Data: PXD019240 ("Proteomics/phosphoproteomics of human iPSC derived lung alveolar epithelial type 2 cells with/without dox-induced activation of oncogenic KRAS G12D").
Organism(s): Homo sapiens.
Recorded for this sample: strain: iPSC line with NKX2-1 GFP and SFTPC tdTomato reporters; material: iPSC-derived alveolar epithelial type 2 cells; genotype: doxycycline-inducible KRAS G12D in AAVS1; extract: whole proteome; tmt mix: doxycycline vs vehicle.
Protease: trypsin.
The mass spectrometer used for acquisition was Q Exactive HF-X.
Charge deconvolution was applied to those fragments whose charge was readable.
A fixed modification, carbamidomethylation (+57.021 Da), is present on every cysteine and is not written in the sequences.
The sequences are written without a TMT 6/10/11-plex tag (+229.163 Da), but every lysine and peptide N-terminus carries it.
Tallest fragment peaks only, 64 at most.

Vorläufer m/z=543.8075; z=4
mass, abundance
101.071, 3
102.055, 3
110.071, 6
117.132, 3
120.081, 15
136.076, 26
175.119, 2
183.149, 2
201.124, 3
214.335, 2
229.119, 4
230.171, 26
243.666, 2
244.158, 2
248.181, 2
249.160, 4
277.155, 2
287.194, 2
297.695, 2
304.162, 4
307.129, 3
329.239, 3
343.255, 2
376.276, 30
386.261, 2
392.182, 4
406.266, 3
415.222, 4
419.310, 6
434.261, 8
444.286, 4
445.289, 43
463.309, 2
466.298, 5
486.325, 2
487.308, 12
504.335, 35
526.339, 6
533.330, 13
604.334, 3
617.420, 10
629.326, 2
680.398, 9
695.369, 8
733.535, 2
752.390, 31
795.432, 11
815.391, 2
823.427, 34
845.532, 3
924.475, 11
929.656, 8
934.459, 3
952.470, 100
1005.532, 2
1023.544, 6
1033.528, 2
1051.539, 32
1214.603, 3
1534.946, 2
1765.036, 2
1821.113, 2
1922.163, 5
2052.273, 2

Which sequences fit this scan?
VHGGDGAEVYIDLLQK
How sure: 0.99
Close rivals: -

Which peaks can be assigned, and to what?
952.470 = b8, 504.335 = y2, 823.427 = b7, 1051.539 = b9, 752.390 = b6, 376.276 = y1, 136.076 = immonium Y, 230.171 = tag ion, 487.308 = y2-NH3, 924.475 = a8, 795.432 = a7, 617.420 = y3, 695.369 = b5, 110.071 = immonium H, 1023.544 = a9, 466.298 = b2, 229.119 = internal EV, 249.160 = internal YI-CO, 392.182 = internal EVY, 102.055 = immonium E, 201.124 = internal EV-CO, 1214.603 = b10, 329.239 = b1, 101.071 = immonium Q, 845.532 = y5, 934.459 = b8-H2O, 486.325 = y2-H2O, 1033.528 = b9-H2O, 277.155 = internal YI, 244.158 = y2-NH3^2

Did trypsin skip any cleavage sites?
Count: 0.

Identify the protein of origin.
Gamma-tubulin complex component 2 (TUBGCP2, Q9BSJ2), residues 19 to 34.

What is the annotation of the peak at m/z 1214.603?
The ion b10 gives the peak at m/z 1214.603; it corresponds to the first 10 residues (VHGGDGAEVY), charge 1+.